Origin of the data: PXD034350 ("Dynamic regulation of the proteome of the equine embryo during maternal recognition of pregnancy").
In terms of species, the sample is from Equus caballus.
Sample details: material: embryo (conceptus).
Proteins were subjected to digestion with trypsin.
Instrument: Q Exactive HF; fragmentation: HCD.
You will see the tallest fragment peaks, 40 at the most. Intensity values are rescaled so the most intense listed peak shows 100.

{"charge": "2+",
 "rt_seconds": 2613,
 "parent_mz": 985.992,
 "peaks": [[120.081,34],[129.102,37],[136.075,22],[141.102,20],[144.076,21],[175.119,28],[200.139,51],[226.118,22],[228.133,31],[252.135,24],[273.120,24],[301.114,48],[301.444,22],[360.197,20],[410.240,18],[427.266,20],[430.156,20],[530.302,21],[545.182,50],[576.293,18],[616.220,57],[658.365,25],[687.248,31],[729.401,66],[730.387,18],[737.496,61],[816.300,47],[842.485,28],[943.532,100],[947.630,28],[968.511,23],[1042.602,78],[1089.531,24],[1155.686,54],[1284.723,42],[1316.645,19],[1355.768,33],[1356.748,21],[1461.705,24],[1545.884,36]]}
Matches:
1. [Carbamidomethyl]-NEEDAAELVTLAQAVNAR | 0.70
2. NE[Carbamidomethyl]EDAAELVTLAQAVNAR | 0.05
3. something else | 0.25
Interpreted peaks for the leading candidate:
144.076	a1
175.119	y1
273.120	a2
301.114	b2
360.197	y3
430.156	b3
530.302	y5
545.182	b4
616.220	b5
658.365	y6
729.401	y7
816.300	b7
842.485	y8
943.532	y9
1042.602	y10
1155.686	y11
1284.723	y12
1355.768	y13